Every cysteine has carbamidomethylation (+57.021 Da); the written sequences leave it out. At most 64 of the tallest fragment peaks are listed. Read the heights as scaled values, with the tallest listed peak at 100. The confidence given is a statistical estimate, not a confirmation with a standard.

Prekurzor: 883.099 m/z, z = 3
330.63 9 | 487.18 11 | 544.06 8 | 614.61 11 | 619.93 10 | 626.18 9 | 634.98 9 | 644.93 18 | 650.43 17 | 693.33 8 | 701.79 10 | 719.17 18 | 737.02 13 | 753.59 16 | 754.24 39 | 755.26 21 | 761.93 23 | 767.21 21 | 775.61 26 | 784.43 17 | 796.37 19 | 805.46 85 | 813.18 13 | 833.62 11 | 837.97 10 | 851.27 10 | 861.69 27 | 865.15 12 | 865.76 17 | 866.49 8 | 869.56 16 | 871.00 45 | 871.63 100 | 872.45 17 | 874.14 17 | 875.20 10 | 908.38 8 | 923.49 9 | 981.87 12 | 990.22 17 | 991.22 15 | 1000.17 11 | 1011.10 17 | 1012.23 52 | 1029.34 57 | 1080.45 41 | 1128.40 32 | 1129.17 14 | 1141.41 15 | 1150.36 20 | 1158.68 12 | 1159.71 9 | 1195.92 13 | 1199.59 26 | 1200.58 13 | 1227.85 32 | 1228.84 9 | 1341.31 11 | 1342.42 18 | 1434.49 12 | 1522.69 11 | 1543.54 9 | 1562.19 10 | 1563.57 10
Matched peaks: 487.18: y5, 650.43: y6 +Y, 908.38: y8 +EE, 1080.45: y10 +GD, 1227.85: y11 +F, 1543.54: y14 +SDN, 1195.92: y22^2+, 784.43: b14^2+, 813.18: b15^2+ +G, 869.56: y16-18^2+, 644.93: b12-18^2+, 775.61: b14-18^2+, 1228.84: y11 M+1
What it could be:
1. QKGEGKYTVLSDNFGDEEYGVGVR | high, 90%
Modified residues: none
Monoisotopic mass: 2646.2562 Da
Bond coverage: 8 of 23
Order taken from the database: Q1-K2, G3-L10, S11-N13, G20-R24

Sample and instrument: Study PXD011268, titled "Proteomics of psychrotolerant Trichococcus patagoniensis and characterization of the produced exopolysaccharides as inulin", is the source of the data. Species of origin: Trichococcus patagoniensis. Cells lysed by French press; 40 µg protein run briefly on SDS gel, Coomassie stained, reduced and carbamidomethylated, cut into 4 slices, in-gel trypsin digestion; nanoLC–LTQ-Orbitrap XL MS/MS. The sample: strain: DSM 18806T; material: cells; treatment: growth at 30 °C; extract: French press lysate, in-gel tryptic digest; fraction: gel slice c. Protease: trypsin. Frag. method: CID. Low-resolution MS/MS; allow 0.5 m/z on fragment masses.